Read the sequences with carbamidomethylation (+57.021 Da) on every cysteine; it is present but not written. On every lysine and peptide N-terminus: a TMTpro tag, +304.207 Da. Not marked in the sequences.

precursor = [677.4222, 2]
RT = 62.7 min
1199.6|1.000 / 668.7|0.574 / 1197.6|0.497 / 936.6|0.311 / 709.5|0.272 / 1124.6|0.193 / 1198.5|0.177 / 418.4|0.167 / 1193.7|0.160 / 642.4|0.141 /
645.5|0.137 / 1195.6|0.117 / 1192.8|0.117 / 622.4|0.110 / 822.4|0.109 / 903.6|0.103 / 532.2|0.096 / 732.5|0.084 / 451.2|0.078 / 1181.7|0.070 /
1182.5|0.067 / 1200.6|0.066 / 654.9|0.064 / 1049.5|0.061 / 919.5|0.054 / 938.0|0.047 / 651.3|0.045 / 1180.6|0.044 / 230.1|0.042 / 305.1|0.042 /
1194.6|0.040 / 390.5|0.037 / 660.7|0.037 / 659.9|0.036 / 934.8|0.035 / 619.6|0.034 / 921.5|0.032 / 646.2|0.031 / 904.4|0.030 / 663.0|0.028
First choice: LNLSGNK
Est. probability: 98%
PTMs: only the fixed ones; Monoisotopic mass: 1352.8273 Da; Intensity explained: 40%; Precursor neutral mass: 1352.830 Da; Specificity: one end was not made by the enzyme
Labelled peaks: a1 = 390.5, b1 = 418.4, y1 = 451.2, b2 = 532.2, y3 = 622.4, b3 = 645.5, precursor-H2O++ = 668.7, y4 = 709.5, b4 = 732.5, y5 = 822.4, b6 = 903.6, y6-NH3 = 919.5, y6 = 936.6

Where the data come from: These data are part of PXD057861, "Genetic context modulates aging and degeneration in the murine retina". Derived from Mus musculus. The sample: material: retina; mixed conditions: nine mouse strains at 4, 12 and 18 months, both sexes, plus pooled carrier channel. Digestion of the proteins employed trypsin. The measurements used Orbitrap Eclipse as the mass spectrometer and CID for fragmentation. The fragment scans are low resolution (about ±0.5 m/z).